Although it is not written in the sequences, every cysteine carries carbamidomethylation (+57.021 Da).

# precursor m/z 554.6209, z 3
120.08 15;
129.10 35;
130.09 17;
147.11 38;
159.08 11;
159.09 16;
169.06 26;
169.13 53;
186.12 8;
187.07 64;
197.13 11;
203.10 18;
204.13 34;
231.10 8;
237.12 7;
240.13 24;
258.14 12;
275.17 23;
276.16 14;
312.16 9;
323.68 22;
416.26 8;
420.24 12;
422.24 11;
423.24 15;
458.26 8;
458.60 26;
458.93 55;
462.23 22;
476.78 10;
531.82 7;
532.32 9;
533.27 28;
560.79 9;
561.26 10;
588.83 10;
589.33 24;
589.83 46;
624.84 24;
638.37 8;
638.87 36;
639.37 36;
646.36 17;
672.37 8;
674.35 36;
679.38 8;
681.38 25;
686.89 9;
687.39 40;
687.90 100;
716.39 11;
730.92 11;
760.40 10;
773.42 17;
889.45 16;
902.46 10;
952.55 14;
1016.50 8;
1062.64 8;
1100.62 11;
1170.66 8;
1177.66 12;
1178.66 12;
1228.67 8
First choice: TESRSIVENLAWEK
ID confidence: almost certain
Share of listed intensity explained: 29%; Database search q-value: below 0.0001; Protein's organism: Trichoplusia ni; Measured neutral mass: 1660.841 Da; Residues the ladder does not order: T1-E2, S3-S5
Peak labels: 129.10 -> y1-H2O, 130.09 -> y1-NH3, 147.11 -> y1, 159.09 -> immonium W, 203.10 -> a2, 231.10 -> b2, 258.14 -> y2-H2O, 276.16 -> y2, 323.68 -> y5++, 462.23 -> y3, 533.27 -> y4, 561.26 -> b5, 646.36 -> y5, 674.35 -> b6, 716.39 -> y12++, 760.40 -> y6, 773.42 -> b7, 889.45 -> y7, 902.46 -> b8, 1016.50 -> b9

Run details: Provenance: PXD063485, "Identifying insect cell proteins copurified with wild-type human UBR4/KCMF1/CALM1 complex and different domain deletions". Organism of origin: Trichoplusia ni. Recorded for this sample: strain: High Five cells; material: purified recombinant human UBR4/KCMF1/CALM1 complex with copurified insect proteins; extract: HisTrap affinity and size-exclusion purification. Proteolysis: trypsin. Fragment spectra were generated by HCD and measured on Orbitrap Exploris 480.